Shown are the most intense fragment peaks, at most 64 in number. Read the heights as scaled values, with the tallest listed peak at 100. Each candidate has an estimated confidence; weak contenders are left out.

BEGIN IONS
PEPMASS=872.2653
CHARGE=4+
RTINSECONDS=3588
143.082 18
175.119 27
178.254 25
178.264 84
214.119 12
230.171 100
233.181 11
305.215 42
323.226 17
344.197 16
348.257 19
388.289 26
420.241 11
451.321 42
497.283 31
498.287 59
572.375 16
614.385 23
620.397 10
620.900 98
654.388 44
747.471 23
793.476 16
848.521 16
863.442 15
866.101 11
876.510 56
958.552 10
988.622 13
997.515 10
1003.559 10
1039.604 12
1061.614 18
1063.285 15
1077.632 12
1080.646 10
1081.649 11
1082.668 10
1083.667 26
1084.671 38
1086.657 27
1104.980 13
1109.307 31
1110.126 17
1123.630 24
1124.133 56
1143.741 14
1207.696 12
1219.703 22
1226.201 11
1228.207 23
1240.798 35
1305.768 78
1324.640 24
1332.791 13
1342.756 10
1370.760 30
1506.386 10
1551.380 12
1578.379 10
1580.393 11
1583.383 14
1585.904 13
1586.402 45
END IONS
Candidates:
#1 AAATK[TMTpro]EPVFIPRPGITYEPPK[TMTpro]YK[TMTpro] 99%
Modifications: a TMTpro tag on K5, a TMTpro tag on K21 and a TMTpro tag on K23; Molecular formula: C146[13C]21H264N32[15N]6O41; Theoretical neutral mass: 3485.0268 Da; Mass error: +1.5 ppm; Explained intensity: 39%; Bonds covered: 11 of 22; Protein's organism: Mus musculus; Observed mass: 3485.032 Da
Matched peaks: y1 at 451.321 | y2 at 614.385 | y4 at 1143.741 | y4(2+) at 572.375 | y5 at 1240.798 | y5(2+) at 620.900 | y13(2+) at 1077.632 | y17(2+) at 1305.768 | b2 at 143.082 | b3 at 214.119 | b5 at 747.471 | b6 at 876.510 | b9 at 1219.703 | b10 at 1332.791 | b12(2+) at 793.476 | b18(2+) at 1123.630 | a6 at 848.521 | int(PVF) at 344.197 | whole tag at 305.215 | b18(2+) iso1 at 1124.133

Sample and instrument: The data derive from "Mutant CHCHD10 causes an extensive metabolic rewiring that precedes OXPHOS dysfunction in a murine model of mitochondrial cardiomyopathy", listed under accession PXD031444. This sample is of Mus musculus origin. Sample conditions: material: heart. The protease used was trypsin. Spectra were recorded on Orbitrap Fusion Lumos using HCD fragmentation.